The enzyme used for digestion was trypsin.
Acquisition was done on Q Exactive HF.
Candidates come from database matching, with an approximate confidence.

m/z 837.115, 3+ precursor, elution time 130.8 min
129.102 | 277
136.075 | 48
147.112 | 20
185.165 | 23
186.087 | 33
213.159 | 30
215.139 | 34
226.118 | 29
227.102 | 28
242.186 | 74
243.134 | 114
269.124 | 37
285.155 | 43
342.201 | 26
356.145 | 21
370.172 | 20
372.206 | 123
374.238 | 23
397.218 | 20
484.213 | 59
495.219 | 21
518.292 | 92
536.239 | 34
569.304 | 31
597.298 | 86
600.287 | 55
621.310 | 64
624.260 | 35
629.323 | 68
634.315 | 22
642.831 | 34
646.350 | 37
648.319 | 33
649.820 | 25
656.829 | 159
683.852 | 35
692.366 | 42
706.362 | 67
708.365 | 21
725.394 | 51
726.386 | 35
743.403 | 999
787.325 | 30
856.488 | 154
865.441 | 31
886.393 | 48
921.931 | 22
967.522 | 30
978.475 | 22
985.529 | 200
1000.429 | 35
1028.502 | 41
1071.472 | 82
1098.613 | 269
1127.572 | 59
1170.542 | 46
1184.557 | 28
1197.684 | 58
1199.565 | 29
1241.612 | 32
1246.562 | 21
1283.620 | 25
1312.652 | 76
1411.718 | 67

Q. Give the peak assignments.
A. y1 at 147.112 | y3 at 374.238 | y5 at 518.292 | y6 at 646.350 | y7 at 743.403 | y7^2 at 372.206 | y8 at 856.488 | y9 at 985.529 | y10 at 1098.613 | y11 at 1197.684 | b2 at 242.186 | b8 at 865.441 | b9 at 1028.502 | b10 at 1127.572 | b11 at 1241.612 | b11^2 at 621.310 | b12 at 1312.652 | b12^2 at 656.829 | b13 at 1411.718 | b13^2 at 706.362 | y1-H2O at 129.102 | y6-NH3 at 629.323 | y7-H2O at 725.394 | y9-H2O at 967.522 | b12-NH3^2 at 648.319 | internal VI-CO at 185.165 | internal NA at 186.087 | internal VI at 213.159 | internal IE-CO at 215.139 | internal PQ at 226.118 | internal PE at 227.102 | internal IE at 243.134 | internal PGN at 269.124 | internal VNA at 285.155 | internal VIE at 342.201 | internal PEE at 356.145 | internal PQGS at 370.172 | internal KPGN at 397.218 | internal PQGSN at 484.213 | internal PGNPE at 495.219 | internal PQGSNI at 597.298 | internal PGNPEE at 624.260 | Y immonium at 136.075

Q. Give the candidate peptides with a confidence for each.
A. IKPGNPEEYVNAVIEIPQGSNIK (0.99)